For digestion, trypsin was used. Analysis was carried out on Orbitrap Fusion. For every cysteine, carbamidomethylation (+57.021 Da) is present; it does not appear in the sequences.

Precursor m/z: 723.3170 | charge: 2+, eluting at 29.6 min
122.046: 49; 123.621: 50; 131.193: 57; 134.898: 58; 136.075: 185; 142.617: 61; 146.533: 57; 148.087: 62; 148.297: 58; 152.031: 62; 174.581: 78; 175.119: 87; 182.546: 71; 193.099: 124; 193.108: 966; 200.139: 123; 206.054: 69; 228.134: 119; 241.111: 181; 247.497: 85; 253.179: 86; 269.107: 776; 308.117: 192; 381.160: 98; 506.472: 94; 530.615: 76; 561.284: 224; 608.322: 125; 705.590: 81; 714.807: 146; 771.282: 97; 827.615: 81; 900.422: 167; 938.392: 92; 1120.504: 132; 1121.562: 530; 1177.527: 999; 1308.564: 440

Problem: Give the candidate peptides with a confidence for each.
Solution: HMGGYYEVGYGGR (prob. 99%)

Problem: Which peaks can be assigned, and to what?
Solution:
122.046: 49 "unassigned"; 123.621: 50 "unassigned"; 131.193: 57 "unassigned"; 134.898: 58 "unassigned"; 136.075: 185 "immonium Y"; 142.617: 61 "unassigned"; 146.533: 57 "unassigned"; 148.087: 62 "unassigned"; 148.297: 58 "unassigned"; 152.031: 62 "unassigned"; 174.581: 78 "unassigned"; 175.119: 87 "y_1"; 182.546: 71 "unassigned"; 193.099: 124 "unassigned"; 193.108: 966 "unassigned"; 200.139: 123 "unassigned"; 206.054: 69 "unassigned"; 228.134: 119 "unassigned"; 241.111: 181 "a_2"; 247.497: 85 "unassigned"; 253.179: 86 "unassigned"; 269.107: 776 "b_2"; 308.117: 192 "b_3-18"; 381.160: 98 "unassigned"; 506.472: 94 "unassigned"; 530.615: 76 "unassigned"; 561.284: 224 "unassigned"; 608.322: 125 "unassigned"; 705.590: 81 "unassigned"; 714.807: 146 "parent-17^2+"; 771.282: 97 "unassigned"; 827.615: 81 "unassigned"; 900.422: 167 "y_8"; 938.392: 92 "unassigned"; 1120.504: 132 "y_10"; 1121.562: 530 "unassigned"; 1177.527: 999 "y_11"; 1308.564: 440 "y_12"